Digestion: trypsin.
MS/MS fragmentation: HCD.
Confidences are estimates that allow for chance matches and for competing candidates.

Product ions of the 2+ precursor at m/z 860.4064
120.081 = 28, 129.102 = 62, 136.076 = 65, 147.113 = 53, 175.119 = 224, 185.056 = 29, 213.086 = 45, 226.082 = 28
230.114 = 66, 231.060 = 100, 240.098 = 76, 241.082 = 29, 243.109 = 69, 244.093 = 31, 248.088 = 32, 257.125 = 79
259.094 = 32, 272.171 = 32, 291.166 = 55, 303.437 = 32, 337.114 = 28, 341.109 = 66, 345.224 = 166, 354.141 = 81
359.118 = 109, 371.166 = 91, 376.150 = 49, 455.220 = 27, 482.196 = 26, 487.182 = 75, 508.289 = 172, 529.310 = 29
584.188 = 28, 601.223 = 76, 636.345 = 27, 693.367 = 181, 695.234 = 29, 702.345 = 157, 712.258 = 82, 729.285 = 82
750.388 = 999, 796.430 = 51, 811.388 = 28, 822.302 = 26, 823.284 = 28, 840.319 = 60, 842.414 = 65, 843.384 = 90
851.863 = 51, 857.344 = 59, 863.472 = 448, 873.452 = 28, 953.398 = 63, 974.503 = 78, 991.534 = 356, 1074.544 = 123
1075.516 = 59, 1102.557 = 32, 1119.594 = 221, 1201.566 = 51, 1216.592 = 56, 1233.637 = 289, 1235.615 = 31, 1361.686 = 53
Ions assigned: 175.119 (y1 +R), 345.224 (y3 +GI), 508.289 (y4 +Y), 636.345 (y5 +Q), 693.367 (y6 +G), 750.388 (y7 +G), 863.472 (y8 +I), 991.534 (y9 +Q), 1119.594 (y10 +Q), 1233.637 (y11 +N), 1361.686 (y12 +Q), 231.060 (b2 +DD), 359.118 (b3 +Q), 487.182 (b4 +Q), 601.223 (b5 +N), 729.285 (b6 +Q), 857.344 (b7 +Q), 974.503 (y9-NH3), 1102.557 (y10-NH3), 1216.592 (y11-NH3), 341.109 (b3-H2O), 584.188 (b5-NH3), 712.258 (b6-NH3), 840.319 (b7-NH3), 953.398 (b8-NH3), 243.109 (internal QN), 244.093 (internal DQ), 257.125 (internal QQ), 371.166 (internal QQN), 136.076 (immonium Y)
Plausible peptides:
1. DDQQNQQIGGQYGIR: moderate, 75%
2. DDQQNQQLGGQYGIR: very weak, 20%
I/L variants: identical fragment masses.